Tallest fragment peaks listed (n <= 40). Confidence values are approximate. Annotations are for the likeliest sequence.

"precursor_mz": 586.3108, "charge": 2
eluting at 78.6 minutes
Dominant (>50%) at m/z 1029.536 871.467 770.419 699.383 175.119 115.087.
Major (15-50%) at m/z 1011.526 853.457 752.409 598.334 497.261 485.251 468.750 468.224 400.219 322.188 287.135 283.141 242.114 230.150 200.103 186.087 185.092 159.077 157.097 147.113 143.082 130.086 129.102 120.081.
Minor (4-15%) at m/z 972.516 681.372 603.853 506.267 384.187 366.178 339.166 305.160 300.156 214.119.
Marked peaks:
mz,ion
175.12,y1+
322.19,y2+
485.25,y3+
598.33,y4+
699.38,y5+
770.42,y6+
871.47,y7+
972.52,y8+
1029.54,y9+
143.08,b1+
200.10,b2+
305.16,y2-NH3+
468.22,y3-NH3+
681.37,y5-H2O+
752.41,y6-H2O+
853.46,y7-H2O+
1011.53,y9-H2O+
506.27,y9-H2O++
283.14,b3-H2O+
384.19,b4-H2O+
115.09,a1+
159.08,GT internal
120.08,Imm-F
Sequences that fit:
* (carb)-VGTTATLYFR - 0.99
Theoretical neutral mass: 1170.6033 Da
Precursor error: +3.2 ppm
Explained intensity: 74%
Bonds covered: 9 of 9
Protein match: Very-long-chain enoyl-CoA reductase (TECR, Q9NZ01)
Taxon: Homo sapiens
Neutral mass: 1170.607 Da

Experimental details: This one is from Homo sapiens. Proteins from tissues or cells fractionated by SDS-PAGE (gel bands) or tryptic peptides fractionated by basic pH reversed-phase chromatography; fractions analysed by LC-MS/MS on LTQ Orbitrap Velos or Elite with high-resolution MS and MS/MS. Sample conditions: clinical group: histologically normal; time: fetal; material: placenta; extract: basic reversed-phase peptide fractionation; method: basic reversed-phase fractionation, LTQ Orbitrap Elite; fraction: 17. Fragmentation was done with HCD.